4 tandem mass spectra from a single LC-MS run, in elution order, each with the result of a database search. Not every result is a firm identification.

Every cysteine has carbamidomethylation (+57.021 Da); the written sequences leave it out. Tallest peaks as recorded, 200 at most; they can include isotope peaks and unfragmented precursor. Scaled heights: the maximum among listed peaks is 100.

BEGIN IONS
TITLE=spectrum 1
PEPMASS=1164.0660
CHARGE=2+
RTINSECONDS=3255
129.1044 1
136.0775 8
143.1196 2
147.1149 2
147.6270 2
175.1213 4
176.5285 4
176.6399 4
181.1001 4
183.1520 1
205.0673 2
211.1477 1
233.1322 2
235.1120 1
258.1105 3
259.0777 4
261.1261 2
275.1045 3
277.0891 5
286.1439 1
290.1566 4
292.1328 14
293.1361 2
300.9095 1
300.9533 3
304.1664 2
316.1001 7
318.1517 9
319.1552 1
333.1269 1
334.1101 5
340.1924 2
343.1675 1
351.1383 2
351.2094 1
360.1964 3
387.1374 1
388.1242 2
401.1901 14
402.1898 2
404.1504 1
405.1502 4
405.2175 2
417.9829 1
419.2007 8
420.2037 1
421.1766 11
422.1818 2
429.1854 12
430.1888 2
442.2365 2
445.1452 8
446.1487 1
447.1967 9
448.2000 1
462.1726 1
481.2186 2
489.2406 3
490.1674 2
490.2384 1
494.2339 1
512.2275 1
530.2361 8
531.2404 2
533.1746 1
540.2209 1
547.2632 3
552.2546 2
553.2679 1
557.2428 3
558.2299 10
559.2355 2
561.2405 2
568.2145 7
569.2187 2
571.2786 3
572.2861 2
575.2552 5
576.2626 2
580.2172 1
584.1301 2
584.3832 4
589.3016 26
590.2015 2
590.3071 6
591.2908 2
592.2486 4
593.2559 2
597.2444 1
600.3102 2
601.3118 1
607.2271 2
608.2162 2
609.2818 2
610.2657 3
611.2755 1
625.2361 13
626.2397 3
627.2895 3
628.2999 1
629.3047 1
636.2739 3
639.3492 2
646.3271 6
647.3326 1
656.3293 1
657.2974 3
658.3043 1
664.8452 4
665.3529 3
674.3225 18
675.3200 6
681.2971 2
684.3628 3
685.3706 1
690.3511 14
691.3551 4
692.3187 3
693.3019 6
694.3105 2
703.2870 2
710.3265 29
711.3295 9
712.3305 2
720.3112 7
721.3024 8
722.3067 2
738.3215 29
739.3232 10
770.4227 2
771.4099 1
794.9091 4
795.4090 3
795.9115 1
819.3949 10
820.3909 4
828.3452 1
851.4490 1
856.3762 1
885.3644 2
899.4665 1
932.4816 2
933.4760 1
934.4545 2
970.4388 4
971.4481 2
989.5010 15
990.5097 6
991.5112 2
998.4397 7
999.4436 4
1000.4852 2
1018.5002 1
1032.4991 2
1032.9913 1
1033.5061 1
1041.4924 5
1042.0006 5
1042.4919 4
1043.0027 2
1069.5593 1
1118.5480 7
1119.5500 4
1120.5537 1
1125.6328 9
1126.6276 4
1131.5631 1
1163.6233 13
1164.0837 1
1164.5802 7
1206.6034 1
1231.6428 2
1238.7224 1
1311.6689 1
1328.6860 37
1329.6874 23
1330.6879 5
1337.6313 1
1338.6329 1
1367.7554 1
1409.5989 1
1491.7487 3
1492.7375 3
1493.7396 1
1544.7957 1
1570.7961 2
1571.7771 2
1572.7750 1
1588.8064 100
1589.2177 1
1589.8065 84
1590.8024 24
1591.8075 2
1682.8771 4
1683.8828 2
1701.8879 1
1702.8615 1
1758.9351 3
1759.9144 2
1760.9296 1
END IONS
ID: YQEM[Oxidation]GIPYPLEGIETPSTER selected as M+1
Estimated confidence: 99%
Other contenders: none close
Formula: C102H156N24O36S
Calculated monoisotopic mass: 2325.0835 Da
Explained intensity: 69%
Annotated peaks: 175.1213 (y_1), 304.1664 (y_2), 405.2175 (y_3), 589.3016 (y_5), 690.3511 (y_6), 819.3949 (y_7), 932.4816 (y_8), 989.5010 (y_9), 1118.5480 (y_10), 1231.6428 (y_11), 1328.6860 (y_12), 664.8452 (y_12^2+), 1491.7487 (y_13), 1588.8064 (y_14), 794.9091 (y_14^2+), 1701.8879 (y_15), 851.4490 (y_15^2+), 292.1328 (b_2), 421.1766 (b_3), 568.2145 (b_4), 625.2361 (b_5), 738.3215 (b_6), 998.4397 (b_8), 1337.6313 (b_11), 1311.6689 (y_12-NH3), 656.3293 (y_12-NH3^2+), 1570.7961 (y_14-H2O), 1571.7771 (y_14-NH3), 275.1045 (b_2-NH3), 404.1504 (b_3-NH3), 561.2405 (b_5-CH4SO), 607.2271 (b_5-H2O), 608.2162 (b_5-NH3), 674.3225 (b_6-CH4SO), 720.3112 (b_6-H2O), 721.3024 (b_6-NH3), 1572.7750 (b_14-CH4SO), 540.2209 (a_4), 597.2444 (a_5), 710.3265 (a_6), 1131.5631 (prec-CH4SO^2+), 183.1520 (internal IP-CO), 205.0673 (internal M[Oxidation]G), 211.1477 (internal IP), 233.1322 (internal PY-CO), 258.1105 (internal QE), 259.0777 (internal EM[Oxidation]-H2O), 261.1261 (internal PY), 277.0891 (internal EM[Oxidation]), 286.1439 (internal TPS), 316.1001 (internal EM[Oxidation]G-H2O), 318.1517 (internal M[Oxidation]GI), 334.1101 (internal EM[Oxidation]G), 340.1924 (internal PLE), 387.1374 (internal QEM[Oxidation]-H2O), 405.1502 (internal QEM[Oxidation]), 447.1967 (internal EM[Oxidation]GI), 462.1726 (internal QEM[Oxidation]G), 600.3102 (internal PYPLE), 136.0775 (Y immonium), 293.1361 (b_2 isotope), 319.1552 (internal M[Oxidation]GI isotope), 422.1818 (b_3 isotope), 448.2000 (internal EM[Oxidation]GI isotope), 569.2187 (b_4 isotope), 590.3071 (y_5 isotope), 601.3118 (internal PYPLE isotope), 626.2397 (b_5 isotope), 665.3529 (y_12^2+ isotope), 675.3200 (b_6-CH4SO isotope), 691.3551 (y_6 isotope), 711.3295 (a_6 isotope), 712.3305 (a_6 2nd isotope), 722.3067 (b_6-NH3 isotope), 739.3232 (b_6 isotope), 795.4090 (y_14^2+ isotope), 795.9115 (y_14^2+ 2nd isotope), 820.3909 (y_7 isotope), 990.5097 (y_9 isotope), 991.5112 (y_9 2nd isotope), 999.4436 (b_8 isotope), 1119.5500 (y_10 isotope), 1120.5537 (y_10 2nd isotope), 1329.6874 (y_12 isotope), 1330.6879 (y_12 2nd isotope), 1338.6329 (b_11 isotope), 1589.8065 (y_14 isotope), 1590.8024 (y_14 2nd isotope), 1591.8075 (y_14 3rd isotope)

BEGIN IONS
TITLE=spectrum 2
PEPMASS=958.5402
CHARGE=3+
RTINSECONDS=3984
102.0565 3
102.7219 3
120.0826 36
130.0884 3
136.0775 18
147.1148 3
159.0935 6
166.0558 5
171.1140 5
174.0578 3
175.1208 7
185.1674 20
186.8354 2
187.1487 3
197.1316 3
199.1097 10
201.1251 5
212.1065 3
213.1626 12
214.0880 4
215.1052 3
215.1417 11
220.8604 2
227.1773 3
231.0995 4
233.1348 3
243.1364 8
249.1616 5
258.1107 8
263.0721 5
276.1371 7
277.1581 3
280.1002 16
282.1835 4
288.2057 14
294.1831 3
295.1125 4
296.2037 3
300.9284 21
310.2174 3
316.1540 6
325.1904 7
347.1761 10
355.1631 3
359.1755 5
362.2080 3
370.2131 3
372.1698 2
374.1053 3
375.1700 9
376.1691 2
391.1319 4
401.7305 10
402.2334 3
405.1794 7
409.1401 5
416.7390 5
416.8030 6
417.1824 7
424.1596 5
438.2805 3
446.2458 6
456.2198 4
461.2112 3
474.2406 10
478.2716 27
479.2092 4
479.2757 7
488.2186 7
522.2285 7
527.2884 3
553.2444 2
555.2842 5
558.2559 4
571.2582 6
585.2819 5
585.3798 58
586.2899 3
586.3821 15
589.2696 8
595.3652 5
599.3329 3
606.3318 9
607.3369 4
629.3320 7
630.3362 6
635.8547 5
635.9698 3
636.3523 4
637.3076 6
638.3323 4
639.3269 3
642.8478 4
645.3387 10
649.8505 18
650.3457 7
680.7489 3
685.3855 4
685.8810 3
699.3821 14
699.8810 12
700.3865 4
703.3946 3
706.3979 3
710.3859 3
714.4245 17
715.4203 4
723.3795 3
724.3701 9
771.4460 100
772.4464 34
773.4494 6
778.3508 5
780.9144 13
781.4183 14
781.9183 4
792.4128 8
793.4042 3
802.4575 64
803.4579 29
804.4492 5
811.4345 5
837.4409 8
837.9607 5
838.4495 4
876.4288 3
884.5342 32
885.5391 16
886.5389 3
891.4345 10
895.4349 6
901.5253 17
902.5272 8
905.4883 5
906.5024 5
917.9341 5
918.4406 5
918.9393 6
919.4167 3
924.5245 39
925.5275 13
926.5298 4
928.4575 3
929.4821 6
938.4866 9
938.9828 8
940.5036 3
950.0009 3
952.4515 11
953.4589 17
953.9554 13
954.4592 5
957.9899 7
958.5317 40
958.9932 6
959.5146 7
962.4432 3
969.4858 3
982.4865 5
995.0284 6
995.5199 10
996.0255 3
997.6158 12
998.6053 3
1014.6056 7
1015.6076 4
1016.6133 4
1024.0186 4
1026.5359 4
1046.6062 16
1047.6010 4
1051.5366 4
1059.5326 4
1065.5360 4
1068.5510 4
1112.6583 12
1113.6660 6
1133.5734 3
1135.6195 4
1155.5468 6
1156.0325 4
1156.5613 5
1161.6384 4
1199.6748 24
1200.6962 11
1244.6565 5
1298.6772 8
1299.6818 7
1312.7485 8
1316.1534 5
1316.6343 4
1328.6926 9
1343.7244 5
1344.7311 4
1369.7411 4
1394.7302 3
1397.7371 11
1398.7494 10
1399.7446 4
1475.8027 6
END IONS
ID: LSEPDRLLPGGYVYLSDLLGEPSILR selected as M+1
Estimated confidence: 99%
Other contenders: none close
Formula: C131H210N32O40
Calculated monoisotopic mass: 2871.5382 Da
Explained intensity: 40%
Annotated peaks: 175.1208 (y_1), 288.2057 (y_2), 585.3798 (y_5), 714.4245 (y_6), 771.4460 (y_7), 884.5342 (y_8), 997.6158 (y_9), 1112.6583 (y_10), 1199.6748 (y_11), 1312.7485 (y_12), 1475.8027 (y_13), 201.1251 (b_2), 811.4345 (b_7), 924.5245 (b_8), 1135.6195 (b_11), 1298.6772 (b_12), 649.8505 (b_12^2+), 1397.7371 (b_13), 699.3821 (b_13^2+), 780.9144 (b_14^2+), 837.4409 (b_15^2+), 938.4866 (b_17^2+), 995.0284 (b_18^2+), 929.4821 (b_17-H2O^2+), 212.1065 (internal PGG), 316.1540 (internal LSD), 325.1904 (internal LPGG), 375.1700 (internal PGGY), 474.2406 (internal PGGYV), 595.3652 (internal PDRLL), 637.3076 (internal PGGYVY), 102.0565 (E immonium), 136.0775 (Y immonium), 586.3821 (y_5 isotope), 699.8810 (b_13^2+ isotope), 700.3865 (b_13^2+ 2nd isotope), 772.4464 (y_7 isotope), 773.4494 (y_7 2nd isotope), 781.4183 (b_14^2+ isotope), 781.9183 (b_14^2+ 2nd isotope), 885.5391 (y_8 isotope), 886.5389 (y_8 2nd isotope), 925.5275 (b_8 isotope), 926.5298 (b_8 2nd isotope), 938.9828 (b_17^2+ isotope), 1113.6660 (y_10 isotope), 1299.6818 (b_12 isotope), 1398.7494 (b_13 isotope), 1399.7446 (b_13 2nd isotope)

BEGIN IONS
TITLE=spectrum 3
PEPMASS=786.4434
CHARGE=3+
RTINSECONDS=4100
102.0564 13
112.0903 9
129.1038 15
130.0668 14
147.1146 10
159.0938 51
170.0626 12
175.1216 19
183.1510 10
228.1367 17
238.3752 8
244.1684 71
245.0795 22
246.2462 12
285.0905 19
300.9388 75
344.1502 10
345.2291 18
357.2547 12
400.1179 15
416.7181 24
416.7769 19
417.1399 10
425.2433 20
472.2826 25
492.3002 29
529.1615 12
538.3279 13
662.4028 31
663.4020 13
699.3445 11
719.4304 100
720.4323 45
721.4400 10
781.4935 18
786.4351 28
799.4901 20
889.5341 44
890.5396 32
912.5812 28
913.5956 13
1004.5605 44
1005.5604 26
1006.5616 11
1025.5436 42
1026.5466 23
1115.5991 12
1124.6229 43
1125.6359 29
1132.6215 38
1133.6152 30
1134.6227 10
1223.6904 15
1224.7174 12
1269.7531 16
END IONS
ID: KEITPLVDEVVQDGLGGIFGIR selected as M+2
Estimated confidence: 70%
Other contenders: KELTPLVDEVVQDGLGGIFGIR selected as M+2 (30%)
Mass alone cannot separate the I and L versions.
Annotated peaks (best match): 175.1216 (y_1), 345.2291 (y_3), 492.3002 (y_4), 662.4028 (y_6), 719.4304 (y_7), 889.5341 (y_9), 1004.5605 (y_10), 1132.6215 (y_11), 472.2826 (b_4), 781.4935 (b_7), 1025.5436 (b_9), 1124.6229 (b_10), 1223.6904 (b_11), 1115.5991 (y_11-NH3), 228.1367 (internal VQ), 245.0795 (internal DE), 344.1502 (internal VDE), 425.2433 (internal PLVD), 102.0564 (E immonium), 663.4020 (y_6 isotope), 720.4323 (y_7 isotope), 721.4400 (y_7 2nd isotope), 890.5396 (y_9 isotope), 1005.5604 (y_10 isotope), 1006.5616 (y_10 2nd isotope), 1026.5466 (b_9 isotope), 1125.6359 (b_10 isotope), 1133.6152 (y_11 isotope), 1134.6227 (y_11 2nd isotope)

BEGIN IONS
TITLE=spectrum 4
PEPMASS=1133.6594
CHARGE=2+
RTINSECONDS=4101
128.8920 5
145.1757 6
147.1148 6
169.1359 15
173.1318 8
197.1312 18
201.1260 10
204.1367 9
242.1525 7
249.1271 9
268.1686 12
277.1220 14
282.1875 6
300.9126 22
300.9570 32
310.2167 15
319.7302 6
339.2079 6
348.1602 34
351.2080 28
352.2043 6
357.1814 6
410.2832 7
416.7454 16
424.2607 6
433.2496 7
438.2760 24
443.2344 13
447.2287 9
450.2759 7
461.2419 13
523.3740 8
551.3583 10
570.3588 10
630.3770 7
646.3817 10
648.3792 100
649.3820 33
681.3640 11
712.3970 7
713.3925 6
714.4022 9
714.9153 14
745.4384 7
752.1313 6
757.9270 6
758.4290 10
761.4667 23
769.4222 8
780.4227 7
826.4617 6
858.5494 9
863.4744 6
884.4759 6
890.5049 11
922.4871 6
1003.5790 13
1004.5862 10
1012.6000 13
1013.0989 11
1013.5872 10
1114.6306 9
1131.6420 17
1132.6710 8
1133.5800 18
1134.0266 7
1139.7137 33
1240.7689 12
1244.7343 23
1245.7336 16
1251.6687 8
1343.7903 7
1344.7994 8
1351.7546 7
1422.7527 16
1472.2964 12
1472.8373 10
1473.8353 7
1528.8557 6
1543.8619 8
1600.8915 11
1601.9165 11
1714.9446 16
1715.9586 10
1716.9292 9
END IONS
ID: GLAPVINGAEVIQLEIPTVFGK selected as M+1
Estimated confidence: 98%
Other contenders: none close
Formula: C105H173N25O30
Calculated monoisotopic mass: 2264.2780 Da
Explained intensity: 48%
Annotated peaks: 147.1148 (y_1), 204.1367 (y_2), 351.2080 (y_3), 450.2759 (y_4), 648.3792 (y_6), 761.4667 (y_7), 890.5049 (y_8), 1003.5790 (y_9), 1131.6420 (y_10), 1244.7343 (y_11), 1343.7903 (y_12), 1472.8373 (y_13), 1543.8619 (y_14), 1600.8915 (y_15), 1012.6000 (y_19^2+), 242.1525 (b_3), 339.2079 (b_4), 438.2760 (b_5), 551.3583 (b_6), 922.4871 (b_10), 1714.9446 (b_17), 433.2496 (y_4-NH3), 630.3770 (y_6-H2O), 1114.6306 (y_10-NH3), 268.1686 (internal APV), 310.2167 (internal PVI), 357.1814 (internal GAEV), 424.2607 (internal PVIN), 649.3820 (y_6 isotope), 1004.5862 (y_9 isotope), 1013.0989 (y_19^2+ isotope), 1245.7336 (y_11 isotope), 1344.7994 (y_12 isotope), 1473.8353 (y_13 isotope), 1715.9586 (b_17 isotope)

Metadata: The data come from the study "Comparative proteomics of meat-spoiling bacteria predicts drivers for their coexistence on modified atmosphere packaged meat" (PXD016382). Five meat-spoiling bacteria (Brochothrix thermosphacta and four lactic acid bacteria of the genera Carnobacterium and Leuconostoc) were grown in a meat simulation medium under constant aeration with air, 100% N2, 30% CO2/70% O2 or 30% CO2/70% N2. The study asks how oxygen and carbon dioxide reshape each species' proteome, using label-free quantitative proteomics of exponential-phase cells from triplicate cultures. Sample details: material: bacterial cells; medium: meat simulation medium; time: exponential growth phase. The peptides result from digestion with trypsin. Mass spectrometer Q Exactive HF-X, fragmentation HCD.